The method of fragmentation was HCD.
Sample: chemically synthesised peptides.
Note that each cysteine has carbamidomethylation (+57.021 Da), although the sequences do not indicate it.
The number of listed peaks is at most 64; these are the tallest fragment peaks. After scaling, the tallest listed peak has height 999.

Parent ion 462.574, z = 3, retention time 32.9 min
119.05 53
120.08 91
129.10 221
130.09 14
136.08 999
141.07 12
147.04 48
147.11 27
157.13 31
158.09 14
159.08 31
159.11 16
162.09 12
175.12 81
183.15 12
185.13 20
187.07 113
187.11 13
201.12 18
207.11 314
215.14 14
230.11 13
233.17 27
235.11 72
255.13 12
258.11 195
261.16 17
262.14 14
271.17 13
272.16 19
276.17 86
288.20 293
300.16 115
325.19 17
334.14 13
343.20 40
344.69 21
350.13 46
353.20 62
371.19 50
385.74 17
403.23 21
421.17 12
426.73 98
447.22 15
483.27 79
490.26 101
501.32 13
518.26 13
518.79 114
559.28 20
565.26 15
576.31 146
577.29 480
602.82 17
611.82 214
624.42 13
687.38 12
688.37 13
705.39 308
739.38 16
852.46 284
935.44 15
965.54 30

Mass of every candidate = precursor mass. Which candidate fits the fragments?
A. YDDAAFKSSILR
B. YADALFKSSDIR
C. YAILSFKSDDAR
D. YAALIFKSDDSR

B

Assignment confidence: 0.99
Peaks accounted for:
120.08,immonium F
136.08,immonium Y
157.13,AL-CO internal
158.09,y_1-NH3
159.08,AD-CO internal
175.12,y_1
185.13,AL internal
187.07,AD internal
207.11,a_2
233.17,LF-CO internal
235.11,b_2
258.11,ADA internal
261.16,LF internal
271.17,y_2-NH3
276.17,FK internal
288.20,y_2
300.16,DAL internal
344.69,y_6-NH3²⁺
350.13,b_3
353.20,y_6²⁺
371.19,ADAL internal
403.23,y_3
421.17,b_4
426.73,y_7²⁺
447.22,DALF internal
483.27,y_8²⁺
490.26,y_4
518.79,y_9²⁺
576.31,y_10²⁺
577.29,y_5
602.82,y_11-H2O²⁺
611.82,y_11²⁺
687.38,y_6-H2O
688.37,y_6-NH3
705.39,y_6
852.46,y_7
965.54,y_8